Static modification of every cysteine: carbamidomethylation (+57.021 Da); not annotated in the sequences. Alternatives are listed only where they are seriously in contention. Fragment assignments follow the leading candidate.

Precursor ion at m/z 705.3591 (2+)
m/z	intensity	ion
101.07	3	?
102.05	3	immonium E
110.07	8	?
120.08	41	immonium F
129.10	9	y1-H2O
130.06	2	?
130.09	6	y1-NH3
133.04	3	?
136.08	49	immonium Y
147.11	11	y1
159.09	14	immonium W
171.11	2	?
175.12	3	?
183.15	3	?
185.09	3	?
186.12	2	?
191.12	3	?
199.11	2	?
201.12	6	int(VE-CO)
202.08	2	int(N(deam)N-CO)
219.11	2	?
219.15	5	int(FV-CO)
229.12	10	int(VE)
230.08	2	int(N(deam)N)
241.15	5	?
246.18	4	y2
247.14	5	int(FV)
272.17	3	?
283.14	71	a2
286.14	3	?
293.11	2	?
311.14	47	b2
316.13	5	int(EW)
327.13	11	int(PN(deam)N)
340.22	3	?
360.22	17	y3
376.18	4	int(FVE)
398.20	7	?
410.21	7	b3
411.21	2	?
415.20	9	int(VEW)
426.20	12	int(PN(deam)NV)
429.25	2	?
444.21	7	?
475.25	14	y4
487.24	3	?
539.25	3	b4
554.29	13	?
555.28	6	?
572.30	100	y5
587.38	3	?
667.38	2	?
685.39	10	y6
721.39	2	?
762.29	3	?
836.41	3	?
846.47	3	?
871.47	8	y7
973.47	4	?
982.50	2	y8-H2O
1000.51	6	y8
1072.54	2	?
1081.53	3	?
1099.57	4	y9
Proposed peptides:
- YFVEWIPN(deam)NVK, 98%
PTMs: deamidation on N8 | Chemical formula: C69H96N14O18 | Mass error: +0.7 ppm | Backbone bonds with an ion: 9 of 10 | Observed mass: 1408.704 Da | Stretches of unproven order: Y1-F2

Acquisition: Species sampled: Homo sapiens. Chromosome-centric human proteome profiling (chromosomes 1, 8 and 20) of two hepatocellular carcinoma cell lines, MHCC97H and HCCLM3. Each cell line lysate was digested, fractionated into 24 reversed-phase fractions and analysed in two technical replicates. The peptide ions were fragmented by HCD.